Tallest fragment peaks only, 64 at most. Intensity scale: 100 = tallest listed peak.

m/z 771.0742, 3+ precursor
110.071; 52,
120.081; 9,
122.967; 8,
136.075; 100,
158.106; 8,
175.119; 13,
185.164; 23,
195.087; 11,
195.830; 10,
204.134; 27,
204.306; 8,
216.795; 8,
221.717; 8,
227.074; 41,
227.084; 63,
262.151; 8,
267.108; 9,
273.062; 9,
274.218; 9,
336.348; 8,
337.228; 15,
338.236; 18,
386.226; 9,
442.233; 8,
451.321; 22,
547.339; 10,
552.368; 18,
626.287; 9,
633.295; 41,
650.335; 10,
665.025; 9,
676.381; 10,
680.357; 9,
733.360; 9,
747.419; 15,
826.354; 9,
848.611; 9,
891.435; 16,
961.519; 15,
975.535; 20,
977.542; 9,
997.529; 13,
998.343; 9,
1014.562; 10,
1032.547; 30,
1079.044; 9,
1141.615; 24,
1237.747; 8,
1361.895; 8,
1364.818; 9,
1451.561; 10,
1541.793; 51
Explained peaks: 451.321 [y1] | 552.368 [y2] | 547.339 [b2] | 676.381 [b3] | 747.419 [b4] | 975.535 [b6] | 1032.547 [b7] | 733.360 [b11-18^2+] | 110.071 [immonium H] | 120.081 [immonium F]
Possible sequences:
1. (tmtpro)-IEEALDGHEQGFETK(tmtpro), near certain
Modifications: a TMTpro tag on the N-terminus and a TMTpro tag on K15 | Calculated mass: 2310.1989 Da | Explained intensity: 22% | Precursor neutral mass: 2310.201 Da | Stretches of unproven order: I1-E2, L5-D6, H8-E13

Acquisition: Cleaved with trypsin. Instrument for these spectra: Orbitrap Exploris 480. The software merged each recognised isotope cluster into one peak at charge 1.